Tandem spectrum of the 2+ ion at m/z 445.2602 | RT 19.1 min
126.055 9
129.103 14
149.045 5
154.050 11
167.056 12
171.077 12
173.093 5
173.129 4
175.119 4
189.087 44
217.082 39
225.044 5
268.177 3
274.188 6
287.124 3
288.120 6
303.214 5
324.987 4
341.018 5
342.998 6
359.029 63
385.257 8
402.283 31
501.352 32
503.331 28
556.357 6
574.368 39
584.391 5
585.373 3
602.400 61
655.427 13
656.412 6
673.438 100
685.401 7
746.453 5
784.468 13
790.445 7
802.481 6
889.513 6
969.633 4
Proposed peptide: SEATVKRV
Estimated confidence: 99%
Lower-ranked matches: none
Molecular formula: C37H68N12O13 | Precursor mass error: +3.3 ppm | Intensity explained: 59% | Backbone bonds with an ion: 6 of 7 | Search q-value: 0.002 | From protein: RNA-binding protein FXR1 (FXR1, P51114) | Measured neutral mass: 888.506 Da
Interpreted peaks:
274.188 → y(2)
402.283 → y(3)
501.352 → y(4)
602.400 → y(5)
673.438 → y(6)
802.481 → y(7)
217.082 → b(2)
288.120 → b(3)
385.257 → y(3)-NH3
584.391 → y(5)-H2O
585.373 → y(5)-NH3
655.427 → y(6)-H2O
656.412 → y(6)-NH3
784.468 → y(7)-H2O
189.087 → a(2)
889.513 → prec
173.093 → internal AT

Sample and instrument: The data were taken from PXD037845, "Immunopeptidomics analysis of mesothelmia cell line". Species: Homo sapiens. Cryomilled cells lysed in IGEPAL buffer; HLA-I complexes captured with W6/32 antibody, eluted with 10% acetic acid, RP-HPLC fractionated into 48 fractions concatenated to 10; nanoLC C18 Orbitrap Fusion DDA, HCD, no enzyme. Note that the peptides were measured with no protease digestion. The mass spectrometer used for acquisition was Orbitrap Fusion.